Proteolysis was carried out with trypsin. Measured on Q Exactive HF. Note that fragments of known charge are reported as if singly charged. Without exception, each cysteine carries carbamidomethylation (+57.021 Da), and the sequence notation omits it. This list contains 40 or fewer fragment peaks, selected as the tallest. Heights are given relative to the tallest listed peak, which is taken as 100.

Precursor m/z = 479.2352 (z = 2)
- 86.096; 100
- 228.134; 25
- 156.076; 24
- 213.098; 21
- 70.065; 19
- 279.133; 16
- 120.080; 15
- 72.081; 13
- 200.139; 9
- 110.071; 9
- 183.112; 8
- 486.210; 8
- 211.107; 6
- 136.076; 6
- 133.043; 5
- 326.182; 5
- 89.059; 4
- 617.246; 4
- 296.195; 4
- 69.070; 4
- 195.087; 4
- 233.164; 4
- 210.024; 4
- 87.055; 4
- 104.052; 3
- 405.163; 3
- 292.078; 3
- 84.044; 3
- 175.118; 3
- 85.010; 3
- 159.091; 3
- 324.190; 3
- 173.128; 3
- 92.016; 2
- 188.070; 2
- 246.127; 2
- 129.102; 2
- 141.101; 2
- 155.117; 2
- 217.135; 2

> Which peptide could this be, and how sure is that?
INIMCIGH, probability 0.99

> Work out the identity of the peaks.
{"156.076": "y1", "213.098": "y2", "326.182": "y3", "486.210": "y4", "617.246": "y5", "228.134": "b2", "195.087": "y2-H2O", "211.107": "b2-NH3", "324.190": "b3-NH3", "200.139": "a2", "292.078": "int(MC)", "405.163": "int(IMC)", "86.096": "imm L/I", "87.055": "imm N", "104.052": "imm M", "110.071": "imm H", "133.043": "imm C(cam)"}

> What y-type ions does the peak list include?
y1, y2, y3, y4 and y5.

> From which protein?
1700074P13Rik protein (Prss59, Q9D9G7), residues 186 to 193.